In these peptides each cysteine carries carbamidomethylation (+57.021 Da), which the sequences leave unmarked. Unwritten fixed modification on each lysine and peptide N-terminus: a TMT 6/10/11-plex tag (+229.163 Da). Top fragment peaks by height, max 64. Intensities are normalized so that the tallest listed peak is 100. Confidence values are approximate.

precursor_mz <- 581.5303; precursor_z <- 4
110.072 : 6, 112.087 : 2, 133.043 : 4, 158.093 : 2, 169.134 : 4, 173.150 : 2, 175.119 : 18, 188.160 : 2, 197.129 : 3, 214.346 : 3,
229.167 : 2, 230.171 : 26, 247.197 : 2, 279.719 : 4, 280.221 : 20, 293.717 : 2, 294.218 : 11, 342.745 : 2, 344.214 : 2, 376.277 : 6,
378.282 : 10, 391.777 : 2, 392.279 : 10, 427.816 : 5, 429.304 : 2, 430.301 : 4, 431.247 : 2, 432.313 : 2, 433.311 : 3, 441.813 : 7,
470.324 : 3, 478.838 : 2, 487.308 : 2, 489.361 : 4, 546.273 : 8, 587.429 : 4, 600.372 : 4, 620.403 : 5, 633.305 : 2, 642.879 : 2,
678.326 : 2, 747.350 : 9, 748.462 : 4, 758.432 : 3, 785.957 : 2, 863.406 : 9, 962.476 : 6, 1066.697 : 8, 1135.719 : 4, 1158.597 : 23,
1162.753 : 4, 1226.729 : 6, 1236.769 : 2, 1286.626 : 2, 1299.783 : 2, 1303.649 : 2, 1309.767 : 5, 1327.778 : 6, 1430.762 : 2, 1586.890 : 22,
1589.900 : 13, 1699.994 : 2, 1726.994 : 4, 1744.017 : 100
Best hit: NSDSNLCNSCGHQMLK
Est. probability: 90%
Close rivals: none close
Theoretical neutral mass: 2322.0921 Da
Intensity explained: 18%
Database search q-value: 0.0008
Organism: Homo sapiens
Identified fragments: 376.28: y1, 489.36: y2, 620.40: y3, 748.46: y4, 1303.65: y9, 344.21: b1, 431.25: b2, 546.27: b3, 633.31: b4, 747.35: b5, 1286.63: y9-NH3, 110.07: imm. H, 133.04: imm. C(cam), 230.17: tag ion

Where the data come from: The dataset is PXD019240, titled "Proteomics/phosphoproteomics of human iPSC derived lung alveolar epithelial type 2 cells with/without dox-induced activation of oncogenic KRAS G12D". Taxon: Homo sapiens. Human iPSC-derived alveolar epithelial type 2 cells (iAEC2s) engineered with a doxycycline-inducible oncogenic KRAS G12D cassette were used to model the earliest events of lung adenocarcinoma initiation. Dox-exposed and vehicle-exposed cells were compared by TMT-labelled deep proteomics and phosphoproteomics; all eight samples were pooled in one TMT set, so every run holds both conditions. Recorded for this sample: strain: iPSC line with NKX2-1 GFP and SFTPC tdTomato reporters; material: iPSC-derived alveolar epithelial type 2 cells; genotype: doxycycline-inducible KRAS G12D in AAVS1; extract: whole proteome; tmt mix: doxycycline vs vehicle. The proteins were cleaved with trypsin. Instrument of acquisition: Q Exactive HF-X. Where isotope peaks gave a fragment's charge, it was converted to its singly charged m/z.